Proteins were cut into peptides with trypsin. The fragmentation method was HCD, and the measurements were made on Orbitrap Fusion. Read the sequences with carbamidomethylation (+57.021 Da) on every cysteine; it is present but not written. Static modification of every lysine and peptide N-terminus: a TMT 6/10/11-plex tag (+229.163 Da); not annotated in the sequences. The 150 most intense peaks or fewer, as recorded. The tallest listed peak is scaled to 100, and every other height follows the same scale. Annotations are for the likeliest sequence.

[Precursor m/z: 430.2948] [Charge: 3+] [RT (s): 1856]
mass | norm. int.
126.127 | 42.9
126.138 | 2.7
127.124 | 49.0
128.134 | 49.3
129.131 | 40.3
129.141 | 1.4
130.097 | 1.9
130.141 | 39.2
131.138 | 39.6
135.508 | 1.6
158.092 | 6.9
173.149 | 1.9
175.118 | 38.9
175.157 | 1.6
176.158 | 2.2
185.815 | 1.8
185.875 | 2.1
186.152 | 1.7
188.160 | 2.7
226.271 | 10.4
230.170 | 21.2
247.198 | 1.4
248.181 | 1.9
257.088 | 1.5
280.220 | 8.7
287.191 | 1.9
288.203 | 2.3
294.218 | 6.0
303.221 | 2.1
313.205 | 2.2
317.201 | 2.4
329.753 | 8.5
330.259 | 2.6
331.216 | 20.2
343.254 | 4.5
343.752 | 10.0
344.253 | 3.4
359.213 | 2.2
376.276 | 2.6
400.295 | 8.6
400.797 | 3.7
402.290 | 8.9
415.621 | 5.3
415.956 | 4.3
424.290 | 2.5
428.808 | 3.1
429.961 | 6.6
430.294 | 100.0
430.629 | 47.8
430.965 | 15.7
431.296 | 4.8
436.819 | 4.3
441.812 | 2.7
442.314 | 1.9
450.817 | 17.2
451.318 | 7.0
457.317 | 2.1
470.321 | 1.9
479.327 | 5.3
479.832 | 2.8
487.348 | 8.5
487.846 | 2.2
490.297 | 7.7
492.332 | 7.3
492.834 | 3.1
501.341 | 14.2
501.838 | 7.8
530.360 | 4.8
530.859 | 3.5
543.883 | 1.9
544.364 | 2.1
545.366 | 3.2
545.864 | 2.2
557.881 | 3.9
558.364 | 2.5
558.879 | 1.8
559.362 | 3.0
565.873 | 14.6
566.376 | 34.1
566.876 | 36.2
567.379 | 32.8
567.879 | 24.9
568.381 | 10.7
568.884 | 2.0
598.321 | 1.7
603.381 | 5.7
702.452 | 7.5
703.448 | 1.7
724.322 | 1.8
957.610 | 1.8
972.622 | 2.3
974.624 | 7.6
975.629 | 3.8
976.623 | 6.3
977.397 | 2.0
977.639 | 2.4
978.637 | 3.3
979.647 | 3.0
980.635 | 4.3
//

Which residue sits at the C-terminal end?
R = arginine.

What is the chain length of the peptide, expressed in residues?
Number of residues: 7.

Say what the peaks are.
175.118: y1+ +R
288.203: y2+ +I
490.297: y4+ +TT
603.381: y5+ +L
702.452: y6+ +V
294.218: b1++ +K
343.752: b2++ +V
400.295: b3++ +L
450.817: b4++ +T
501.341: b5++ +T
557.881: b6++ +I
158.092: y1-NH3+
441.812: b4-H2O++
492.332: b5-H2O++
424.290: parent-H2O+++
430.294: parent+++
230.170: tag ion
126.127: reporter
127.124: reporter
128.134: reporter
129.131: reporter
129.141: reporter
130.141: reporter
131.138: reporter
344.253: b2++ M+1
400.797: b3++ M+1
430.629: parent+++ M+1
430.965: parent+++ M+2
431.296: parent+++ M+3
442.314: b4-H2O++ M+1
451.318: b4++ M+1
492.834: b5-H2O++ M+1
501.838: b5++ M+1

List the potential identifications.
* KVLTTIR	0.99

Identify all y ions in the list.
y1, y2, y4, y5 and y6.